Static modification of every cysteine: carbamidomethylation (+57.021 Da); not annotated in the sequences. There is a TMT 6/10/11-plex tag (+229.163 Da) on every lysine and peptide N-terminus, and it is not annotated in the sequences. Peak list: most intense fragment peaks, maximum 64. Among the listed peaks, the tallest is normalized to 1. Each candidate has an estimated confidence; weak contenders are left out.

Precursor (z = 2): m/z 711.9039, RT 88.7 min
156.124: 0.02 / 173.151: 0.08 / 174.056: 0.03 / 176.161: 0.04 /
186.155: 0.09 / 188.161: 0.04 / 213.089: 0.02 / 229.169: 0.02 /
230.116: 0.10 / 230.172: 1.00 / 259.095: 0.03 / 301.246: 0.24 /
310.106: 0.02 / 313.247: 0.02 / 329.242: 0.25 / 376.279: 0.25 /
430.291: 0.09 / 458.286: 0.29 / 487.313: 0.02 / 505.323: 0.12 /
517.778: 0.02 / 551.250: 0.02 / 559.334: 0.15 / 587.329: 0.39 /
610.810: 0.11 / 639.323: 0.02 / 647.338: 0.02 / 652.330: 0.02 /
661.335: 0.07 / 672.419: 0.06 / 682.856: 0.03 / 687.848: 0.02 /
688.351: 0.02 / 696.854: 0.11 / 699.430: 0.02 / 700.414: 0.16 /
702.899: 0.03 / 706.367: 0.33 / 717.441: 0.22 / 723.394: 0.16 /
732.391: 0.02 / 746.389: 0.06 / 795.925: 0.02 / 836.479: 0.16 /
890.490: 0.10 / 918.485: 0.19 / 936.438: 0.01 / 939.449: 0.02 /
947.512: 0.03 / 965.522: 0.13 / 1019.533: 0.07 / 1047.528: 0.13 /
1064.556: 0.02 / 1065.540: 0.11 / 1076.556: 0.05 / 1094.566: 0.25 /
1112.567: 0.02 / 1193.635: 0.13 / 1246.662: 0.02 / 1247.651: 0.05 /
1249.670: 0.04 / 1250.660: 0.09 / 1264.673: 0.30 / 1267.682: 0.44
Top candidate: VEELW(diox)EK - 90%
Modifications: dioxidation on W5 | Chemical formula: C59[13C]8H105N11[15N]2O20 | Calculated monoisotopic mass: 1421.7808 Da | Mass error: +8.7 ppm | Intensity explained: 65% | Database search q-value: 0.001 | Organism: Desulfitobacterium hafniense | Observed mass: 1421.793 Da
Assigned peaks: {"376.279": "y1", "505.323": "y2", "723.394": "y3", "836.479": "y4", "965.522": "y5", "1094.566": "y6", "329.242": "b1", "458.286": "b2", "587.329": "b3", "700.414": "b4", "918.485": "b5", "1047.528": "b6", "487.313": "y2-H2O", "706.367": "y3-NH3", "947.512": "y5-H2O", "1076.556": "y6-H2O", "301.246": "a1", "430.291": "a2", "559.334": "a3", "672.419": "a4", "890.490": "a5", "1019.533": "a6", "702.899": "parent-H2O²⁺", "259.095": "int(EE)", "230.172": "tag ion"}

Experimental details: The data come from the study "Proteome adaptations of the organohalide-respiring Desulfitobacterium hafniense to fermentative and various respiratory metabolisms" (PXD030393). Species sampled: Desulfitobacterium hafniense DCB-2. Sample conditions: strain: DCB-2; material: cells; extract: OFF-Gel peptide fraction; fraction: 01. The protease here was trypsin. Spectra were recorded on Orbitrap Fusion Lumos using HCD fragmentation.